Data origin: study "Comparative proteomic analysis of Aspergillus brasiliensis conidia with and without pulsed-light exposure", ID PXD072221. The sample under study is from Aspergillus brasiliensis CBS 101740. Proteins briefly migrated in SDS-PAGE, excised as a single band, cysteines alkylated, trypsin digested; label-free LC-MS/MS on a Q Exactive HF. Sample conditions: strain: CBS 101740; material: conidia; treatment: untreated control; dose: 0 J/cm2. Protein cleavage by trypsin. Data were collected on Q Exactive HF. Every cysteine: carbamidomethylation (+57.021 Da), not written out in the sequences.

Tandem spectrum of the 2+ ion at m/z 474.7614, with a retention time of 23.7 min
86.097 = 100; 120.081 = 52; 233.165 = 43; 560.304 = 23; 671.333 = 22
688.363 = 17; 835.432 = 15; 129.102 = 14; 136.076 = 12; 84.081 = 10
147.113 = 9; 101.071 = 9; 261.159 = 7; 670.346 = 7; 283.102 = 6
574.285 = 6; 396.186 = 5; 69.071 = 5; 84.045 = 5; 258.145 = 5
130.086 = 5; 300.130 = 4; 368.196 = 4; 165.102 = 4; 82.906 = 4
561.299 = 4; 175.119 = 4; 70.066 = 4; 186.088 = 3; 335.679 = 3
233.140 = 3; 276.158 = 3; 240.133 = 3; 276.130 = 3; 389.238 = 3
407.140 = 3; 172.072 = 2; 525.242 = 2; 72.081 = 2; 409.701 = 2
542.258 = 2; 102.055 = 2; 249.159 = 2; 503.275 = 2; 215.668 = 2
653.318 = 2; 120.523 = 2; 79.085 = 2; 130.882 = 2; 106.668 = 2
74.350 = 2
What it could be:
1) IFQGNLEK: high
Mods: none; Elemental formula: C43H69N11O13; Explained intensity: 80%
Identified fragments: y1 (147.113) | y2 (276.158) | y3 (389.238) | y4 (503.275) | y5 (560.304) | y6 (688.363) | y7 (835.432) | b2 (261.159) | y1-18 (129.102) | y1-17 (130.086) | y2-18 (258.145) | y6-18 (670.346) | y6-17 (671.333) | y6-18(2+) (335.679) | y7-17(2+) (409.701) | a2 (233.165) | internal GN (172.072) | internal QG (186.088) | internal QGN (300.130) | imm(E-18) (84.045) | imm(K-17) (84.081) | imm(L/I) (86.097) | imm(Q) (101.071) | imm(E) (102.055) | imm(F) (120.081)